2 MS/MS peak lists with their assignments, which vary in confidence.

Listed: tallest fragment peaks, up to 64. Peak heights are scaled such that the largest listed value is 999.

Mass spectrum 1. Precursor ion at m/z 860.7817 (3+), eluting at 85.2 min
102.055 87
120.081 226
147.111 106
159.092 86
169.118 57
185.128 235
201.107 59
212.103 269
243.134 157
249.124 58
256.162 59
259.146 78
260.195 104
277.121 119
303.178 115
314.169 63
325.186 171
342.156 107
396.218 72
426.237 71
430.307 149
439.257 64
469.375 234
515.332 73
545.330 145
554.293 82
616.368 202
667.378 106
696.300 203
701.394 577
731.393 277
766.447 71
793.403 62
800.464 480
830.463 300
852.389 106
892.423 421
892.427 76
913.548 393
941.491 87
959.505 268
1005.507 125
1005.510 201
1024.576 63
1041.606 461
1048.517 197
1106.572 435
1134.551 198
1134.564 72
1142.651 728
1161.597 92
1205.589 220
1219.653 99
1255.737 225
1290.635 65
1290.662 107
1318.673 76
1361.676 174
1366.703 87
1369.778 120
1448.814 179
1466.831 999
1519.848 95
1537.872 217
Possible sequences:
* GVPPM(ox)PAGEPVLEAIFEVDAN(deam)GILK	0.60
* GVPP(ox)MPAGEPVLEAIFEVDAN(deam)GILK	0.15
* GVPPMP(ox)AGEPVLEAIFEVDAN(deam)GILK	0.15
* GVP(ox)PMPAGEPVLEAIFEVDAN(deam)GILK	0.15
Identified fragments for the first candidate:
- imm E, 102.055
- imm F, 120.081
- y1, 147.111
- y2, 260.195
- internal LEA, 314.169
- y4, 430.307
- internal EPVL, 439.257
- y5, 545.330
- y6, 616.368
- y7, 731.393
- y8, 830.463
- b9, 852.389
- y9-18, 941.491
- y9, 959.505
- b11, 1048.517
- y10, 1106.572
- b12, 1161.597
- y11, 1219.653
- b13, 1290.635
- prec^2, 1290.662
- b14, 1361.676

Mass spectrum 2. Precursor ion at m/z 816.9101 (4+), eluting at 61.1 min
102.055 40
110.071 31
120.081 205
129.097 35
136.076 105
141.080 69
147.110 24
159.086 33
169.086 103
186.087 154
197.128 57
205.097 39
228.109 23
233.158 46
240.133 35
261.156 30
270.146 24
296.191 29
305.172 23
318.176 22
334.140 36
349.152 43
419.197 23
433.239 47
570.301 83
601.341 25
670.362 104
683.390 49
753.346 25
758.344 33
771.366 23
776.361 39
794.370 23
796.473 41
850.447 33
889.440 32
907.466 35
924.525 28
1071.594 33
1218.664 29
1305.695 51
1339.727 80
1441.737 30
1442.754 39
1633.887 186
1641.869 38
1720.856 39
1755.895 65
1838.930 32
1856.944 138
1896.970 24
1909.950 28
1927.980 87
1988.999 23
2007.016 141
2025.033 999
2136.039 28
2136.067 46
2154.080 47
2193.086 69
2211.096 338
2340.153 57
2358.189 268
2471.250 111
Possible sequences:
* ANYSTGSILFGEPATNAQHSFFQLIHQGTK	0.50
* ANYSTGSILFGEPATNAQHSFFQLLHQGTK	0.50
Identified fragments for the first candidate:
- imm E, 102.055
- imm H, 110.071
- imm F, 120.081
- imm Y, 136.076
- y1, 147.110
- b2, 186.087
- internal FG, 205.097
- internal PAT, 270.146
- internal FGE, 334.140
- b3, 349.152
- y4, 433.239
- y5, 570.301
- y6, 683.390
- b8-18, 776.361
- b8, 794.370
- y7, 796.473
- b9-18, 889.440
- y8, 924.525
- y9, 1071.594
- y10, 1218.664
- y11, 1305.695
- y12, 1442.754
- y14, 1641.869
- y15, 1755.895
- y16-18, 1838.930
- y16, 1856.944
- y17-18, 1909.950
- y17, 1927.980
- y18-18, 2007.016
- y18, 2025.033
- y19-18, 2136.067
- y19, 2154.080
- y20-18, 2193.086
- y20, 2211.096
- y21-18, 2340.153
- y21, 2358.189
- y22, 2471.250

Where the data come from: Protein digestion was performed with trypsin.